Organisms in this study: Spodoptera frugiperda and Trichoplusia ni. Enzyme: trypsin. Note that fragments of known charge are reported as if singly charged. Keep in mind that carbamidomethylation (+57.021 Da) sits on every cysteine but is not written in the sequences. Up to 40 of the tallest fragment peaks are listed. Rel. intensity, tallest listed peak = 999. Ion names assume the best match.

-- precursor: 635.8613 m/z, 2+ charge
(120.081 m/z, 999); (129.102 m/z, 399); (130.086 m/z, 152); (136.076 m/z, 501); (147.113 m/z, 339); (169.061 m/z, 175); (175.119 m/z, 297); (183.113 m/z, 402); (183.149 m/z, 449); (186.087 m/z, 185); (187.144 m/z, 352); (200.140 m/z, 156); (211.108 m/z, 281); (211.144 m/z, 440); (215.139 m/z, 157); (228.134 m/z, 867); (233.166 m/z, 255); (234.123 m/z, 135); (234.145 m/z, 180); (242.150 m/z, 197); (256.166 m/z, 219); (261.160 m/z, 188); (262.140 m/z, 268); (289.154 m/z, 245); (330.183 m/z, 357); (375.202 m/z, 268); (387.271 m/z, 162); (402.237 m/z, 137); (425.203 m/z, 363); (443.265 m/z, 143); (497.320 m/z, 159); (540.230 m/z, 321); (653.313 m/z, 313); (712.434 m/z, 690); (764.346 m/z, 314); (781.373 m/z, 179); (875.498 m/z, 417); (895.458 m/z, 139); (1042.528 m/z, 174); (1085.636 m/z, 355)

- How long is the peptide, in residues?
  The peptide has 11 residues.

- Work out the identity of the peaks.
  175.119 y1, 387.271 y3, 712.434 y6, 875.498 y7, 1085.636 y9, 186.087 b2, 169.061 b2-NH3, 136.076 imm Y

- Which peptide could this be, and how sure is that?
  GQPLYPLDLVR (99%)

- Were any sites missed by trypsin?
  None were missed.